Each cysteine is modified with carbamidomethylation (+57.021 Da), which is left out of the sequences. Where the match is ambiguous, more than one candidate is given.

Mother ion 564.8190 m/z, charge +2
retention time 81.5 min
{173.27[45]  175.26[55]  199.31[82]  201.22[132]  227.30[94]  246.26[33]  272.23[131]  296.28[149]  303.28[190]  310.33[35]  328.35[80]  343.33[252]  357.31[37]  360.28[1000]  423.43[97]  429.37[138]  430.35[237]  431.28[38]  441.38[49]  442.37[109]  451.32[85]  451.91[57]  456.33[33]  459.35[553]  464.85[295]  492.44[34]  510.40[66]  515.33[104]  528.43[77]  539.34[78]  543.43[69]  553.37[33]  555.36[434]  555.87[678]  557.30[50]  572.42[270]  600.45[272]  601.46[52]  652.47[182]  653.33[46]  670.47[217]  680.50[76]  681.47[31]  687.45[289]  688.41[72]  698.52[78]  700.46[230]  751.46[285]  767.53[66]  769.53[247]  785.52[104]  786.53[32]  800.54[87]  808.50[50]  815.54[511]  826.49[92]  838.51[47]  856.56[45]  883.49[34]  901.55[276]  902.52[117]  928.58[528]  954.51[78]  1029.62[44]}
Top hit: VTIDQLVGGAR (prob. 99%)
Modifications: none; Calculated mass: 1127.6299 Da; Error: -5.7 ppm; Share of listed intensity explained: 65%; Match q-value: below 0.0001; Protein: Citrate synthase (AB1Y20_017497, A0AB34JKF2); Residues: 64-74; Observed mass: 1127.623 Da
Ion assignments:
| m/z | ion |
|---|---|
| 173.27 | a2 |
| 175.26 | y1 |
| 201.22 | b2 |
| 246.26 | y2 |
| 296.28 | b3-H2O |
| 303.28 | y3 |
| 343.33 | y4-NH3 |
| 360.28 | y4 |
| 429.37 | b4 |
| 441.38 | y5-H2O |
| 459.35 | y5 |
| 464.85 | y9++ |
| 515.33 | y10++ |
| 539.34 | b5-H2O |
| 555.87 | prec-H2O++ |
| 557.30 | b5 |
| 572.42 | y6 |
| 652.47 | b6-H2O |
| 670.47 | b6 |
| 700.46 | y7 |
| 751.46 | b7-H2O |
| 769.53 | b7 |
| 808.50 | b8-H2O |
| 815.54 | y8 |
| 826.49 | b8 |
| 883.49 | b9 |
| 928.58 | y9 |
| 954.51 | b10 |
| 1029.62 | y10 |

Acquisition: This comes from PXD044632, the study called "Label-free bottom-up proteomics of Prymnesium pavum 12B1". The sample derives from Prymnesium parvum. Conditions of this sample: strain: 12B1; material: lyophilized cell pellet; extract: tryptic peptides (urea/SDS lysate). The digest was prepared with trypsin. The peptide ions were fragmented by CID; the mass spectrometer was Orbitrap Fusion. Expect fragment mass errors of up to 0.5 m/z.